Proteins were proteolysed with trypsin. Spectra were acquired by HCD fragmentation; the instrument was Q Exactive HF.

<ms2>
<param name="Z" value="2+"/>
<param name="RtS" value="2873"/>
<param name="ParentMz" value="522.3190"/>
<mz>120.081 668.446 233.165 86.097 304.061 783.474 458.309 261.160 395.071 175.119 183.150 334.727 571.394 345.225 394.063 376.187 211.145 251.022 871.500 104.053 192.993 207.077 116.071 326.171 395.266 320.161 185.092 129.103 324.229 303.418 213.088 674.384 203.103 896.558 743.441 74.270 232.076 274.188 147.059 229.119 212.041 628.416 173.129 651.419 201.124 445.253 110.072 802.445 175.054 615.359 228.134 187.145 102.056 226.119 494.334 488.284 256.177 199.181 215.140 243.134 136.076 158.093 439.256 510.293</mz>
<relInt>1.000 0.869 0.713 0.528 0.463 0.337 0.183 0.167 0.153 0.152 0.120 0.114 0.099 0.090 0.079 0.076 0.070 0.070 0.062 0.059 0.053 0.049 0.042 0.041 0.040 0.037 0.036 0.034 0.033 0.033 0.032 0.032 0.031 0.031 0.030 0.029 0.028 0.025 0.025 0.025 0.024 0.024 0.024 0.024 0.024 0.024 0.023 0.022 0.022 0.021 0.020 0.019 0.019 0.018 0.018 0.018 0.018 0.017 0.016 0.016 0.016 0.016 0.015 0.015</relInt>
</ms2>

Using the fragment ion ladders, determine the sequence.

Precursor at m/z 522.3190 and 2+, hence neutral mass 1042.623 Da.

For the y series, read from the C-terminus and start from water plus a proton (19.018):
y1 175.119: +156.101 = R
y2 274.188: +99.069 = V
y3 345.225: +71.037 = A
y4 458.309: +113.084 = L/I
y5 571.394: +113.085 = L/I
y6 668.446: +97.052 = P
y7 783.474: +115.028 = D
y8 896.558: +113.084 = L/I
From the final y ion to the full peptide (MH+): 147.07 = F

b ions read from the N-terminal end; the starting point is a proton (1.007):
b2 261.160: +260.153 = a gap that fits F + L/I (order open)
b3 376.187: +115.027 = D

Peptide match FLDPILAVR; calc. mass 1042.618 Da. Telling L from I takes more than these masses.

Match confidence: near certain, 99%
Explained peaks:
m/z 86.10: immonium L/I
m/z 120.08: immonium F
m/z 158.09: y1-17
m/z 175.12: y1
m/z 183.15: PI-28 internal
m/z 185.09: DP-28 internal
m/z 201.12: LD-28 internal
m/z 211.15: PI internal
m/z 213.09: DP internal
m/z 229.12: LD internal
m/z 233.17: a2
m/z 256.18: y2-18
m/z 261.16: b2
m/z 274.19: y2
m/z 324.23: PIL internal
m/z 326.17: LDP internal
m/z 334.73: y6^2+
m/z 345.23: y3
m/z 376.19: b3
m/z 395.27: PILA internal
m/z 439.26: LDPI internal
m/z 458.31: y4
m/z 494.33: PILAV internal
m/z 571.39: y5
m/z 651.42: y6-17
m/z 668.45: y6
m/z 783.47: y7
m/z 896.56: y8